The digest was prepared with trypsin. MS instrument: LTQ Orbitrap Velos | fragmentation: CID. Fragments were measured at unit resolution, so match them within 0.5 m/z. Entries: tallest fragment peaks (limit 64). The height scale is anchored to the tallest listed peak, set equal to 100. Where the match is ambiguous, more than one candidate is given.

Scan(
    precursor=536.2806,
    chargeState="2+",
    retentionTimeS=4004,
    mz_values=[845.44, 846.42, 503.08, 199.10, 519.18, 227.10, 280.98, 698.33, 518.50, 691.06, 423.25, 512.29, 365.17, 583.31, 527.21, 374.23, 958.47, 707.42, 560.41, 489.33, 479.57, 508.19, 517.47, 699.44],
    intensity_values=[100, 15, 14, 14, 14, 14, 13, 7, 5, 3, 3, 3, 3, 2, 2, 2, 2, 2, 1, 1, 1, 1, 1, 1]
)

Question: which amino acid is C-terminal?
K, lysine.

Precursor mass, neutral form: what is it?
In daltons, 1070.547, from (m/z − 1.00728) × 2.

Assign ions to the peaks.
365.17 (y3), 512.29 (y4), 583.31 (y5), 698.33 (y6), 845.44 (y7), 423.25 (y7++), 958.47 (y8), 227.10 (b2), 374.23 (b3), 489.33 (b4), 560.41 (b5), 707.42 (b6), 199.10 (a2), 527.21 (parent-H2O++), 699.44 (y6 13C), 846.42 (y7 13C)

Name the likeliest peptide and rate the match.
LIFDAFSMK (99%)

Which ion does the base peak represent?
The ion y7 accounts for m/z 845.44: the last 7 residues (FDAFSMK), charge 1+.

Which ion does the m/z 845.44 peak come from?
Peak at m/z 845.44, assigned y7: the last 7 residues (FDAFSMK), charge 1+.